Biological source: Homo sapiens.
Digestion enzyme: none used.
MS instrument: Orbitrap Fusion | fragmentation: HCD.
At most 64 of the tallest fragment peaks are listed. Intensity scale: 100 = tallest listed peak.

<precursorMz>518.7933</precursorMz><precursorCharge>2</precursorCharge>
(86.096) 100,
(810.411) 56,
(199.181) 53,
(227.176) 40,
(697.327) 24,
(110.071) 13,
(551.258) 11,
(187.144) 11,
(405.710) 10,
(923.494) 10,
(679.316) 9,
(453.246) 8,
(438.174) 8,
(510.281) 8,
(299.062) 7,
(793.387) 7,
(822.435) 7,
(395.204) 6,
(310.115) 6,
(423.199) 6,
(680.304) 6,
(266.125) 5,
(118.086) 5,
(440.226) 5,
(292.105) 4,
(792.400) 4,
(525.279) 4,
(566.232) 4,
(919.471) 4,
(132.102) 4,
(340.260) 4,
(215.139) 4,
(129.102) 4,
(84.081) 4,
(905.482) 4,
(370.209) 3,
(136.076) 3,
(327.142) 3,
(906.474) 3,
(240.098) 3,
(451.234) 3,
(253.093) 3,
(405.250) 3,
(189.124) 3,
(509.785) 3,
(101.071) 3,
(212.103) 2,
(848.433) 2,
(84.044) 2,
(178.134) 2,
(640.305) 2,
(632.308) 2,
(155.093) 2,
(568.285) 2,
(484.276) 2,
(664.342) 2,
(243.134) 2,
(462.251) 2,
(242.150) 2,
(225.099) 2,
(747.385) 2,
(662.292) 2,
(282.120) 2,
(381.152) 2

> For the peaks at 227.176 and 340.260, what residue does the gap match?
With a residue mass of 113.084, leucine or isoleucine (L/I) matches the gap of 113.084.

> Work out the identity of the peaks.
84.044 immonium Q-NH3, 86.096 immonium L/I, 101.071 immonium Q, 110.071 immonium H, 132.102 y1, 199.181 a2, 225.099 internal-DH-CO, 227.176 b2, 242.150 y2-H2O, 243.134 y2-NH3, 253.093 internal-DH, 266.125 internal-HQ, 310.115 internal-GDH, 340.260 b3, 370.209 y3-H2O, 381.152 internal-DHQ, 405.710 y7++, 423.199 internal-IGDH, 438.174 internal-GDHQ, 453.246 b8++, 462.251 y8++, 509.785 p-H2O++, 510.281 p-NH3++, 525.279 y4, 640.305 y5, 679.316 y6-H2O, 680.304 y6-NH3, 697.327 y6, 792.400 y7-H2O, 793.387 y7-NH3, 810.411 y7, 905.482 b8, 906.474 y8-NH3, 923.494 y8

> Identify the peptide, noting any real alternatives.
{"ILIGDHQQL": 0.98}

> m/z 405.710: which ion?
At m/z 405.710: y7++, corresponding to the last 7 residues (IGDHQQL), charge 2+.